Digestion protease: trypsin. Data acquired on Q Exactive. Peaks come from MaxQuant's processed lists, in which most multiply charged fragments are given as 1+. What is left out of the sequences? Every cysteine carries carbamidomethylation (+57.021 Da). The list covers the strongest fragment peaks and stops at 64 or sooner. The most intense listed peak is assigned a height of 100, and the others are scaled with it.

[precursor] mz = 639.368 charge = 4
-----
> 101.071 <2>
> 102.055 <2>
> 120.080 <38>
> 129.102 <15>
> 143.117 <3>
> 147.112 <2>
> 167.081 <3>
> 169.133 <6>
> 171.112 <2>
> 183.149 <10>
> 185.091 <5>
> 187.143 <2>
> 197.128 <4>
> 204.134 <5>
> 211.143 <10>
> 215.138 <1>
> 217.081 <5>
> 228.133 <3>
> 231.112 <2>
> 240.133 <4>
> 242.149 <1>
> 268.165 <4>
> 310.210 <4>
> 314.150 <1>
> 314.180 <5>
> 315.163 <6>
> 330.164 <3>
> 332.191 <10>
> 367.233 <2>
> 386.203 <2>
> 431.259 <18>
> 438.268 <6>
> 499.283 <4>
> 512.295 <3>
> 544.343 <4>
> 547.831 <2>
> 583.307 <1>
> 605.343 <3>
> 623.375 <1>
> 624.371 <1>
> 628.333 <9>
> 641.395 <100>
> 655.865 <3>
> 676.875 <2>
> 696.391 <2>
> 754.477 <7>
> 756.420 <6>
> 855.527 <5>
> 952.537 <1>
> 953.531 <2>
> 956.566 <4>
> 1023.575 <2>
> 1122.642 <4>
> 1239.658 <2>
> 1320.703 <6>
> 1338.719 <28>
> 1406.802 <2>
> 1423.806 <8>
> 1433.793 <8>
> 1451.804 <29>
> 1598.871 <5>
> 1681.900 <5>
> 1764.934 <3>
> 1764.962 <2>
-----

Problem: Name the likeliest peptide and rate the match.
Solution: KQEIEKPVAVSELFTTLPIVQGK [0.99]

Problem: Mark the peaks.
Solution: 101.071 [imm Q]; 102.055 [imm E]; 120.080 [b2-H2O++]; 129.102 [y1-H2O+]; 143.117 [int VA-CO]; 147.112 [y1+]; 169.133 [int PV-CO]; 171.112 [int VA]; 183.149 [int LP-CO]; 185.091 [b3-NH3++]; 187.143 [int TL-CO]; 197.128 [int PV]; 204.134 [y2+]; 211.143 [int LP]; 215.138 [int TL]; 217.081 [int SE]; 228.133 [int VQ]; 240.133 [b2-NH3+]; 268.165 [int PVA]; 310.210 [int PIV]; 314.180 [y3-H2O+]; 315.163 [y3-NH3+]; 330.164 [int SEL]; 332.191 [y3+]; 367.233 [int PVAV]; 386.203 [b3+]; 431.259 [y4+]; 438.268 [int PIVQ]; 499.283 [b4+]; 512.295 [b9++]; 544.343 [y5+]; 583.307 [int PVAVSE]; 605.343 [b11++]; 624.371 [y6-NH3+]; 628.333 [b5+]; 641.395 [y6+]; 754.477 [y7+]; 756.420 [b6+]; 855.527 [y8+]; 952.537 [b8+]; 956.566 [y9+]; 1023.575 [b9+]; 1122.642 [b10+]; 1320.703 [b12-H2O+]; 1338.719 [b12+]; 1423.806 [a13+]; 1433.793 [b13-H2O+]; 1451.804 [b13+]; 1598.871 [b14+]; 1681.900 [b15-H2O+]

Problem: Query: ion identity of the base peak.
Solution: mz=641.395; ion=y6+; description=the last 6 residues (PIVQGK), charge 1+

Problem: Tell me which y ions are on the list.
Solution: y1, y2, y3, y4, y5, y6, y7, y8 and y9.

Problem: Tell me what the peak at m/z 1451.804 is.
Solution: The peak at m/z 1451.804 is b13+: the first 13 residues (KQEIEKPVAVSEL), charge 1+.

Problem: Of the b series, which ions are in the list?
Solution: b3, b4, b5, b6, b8, b9, b10, b11, b12, b13 and b14.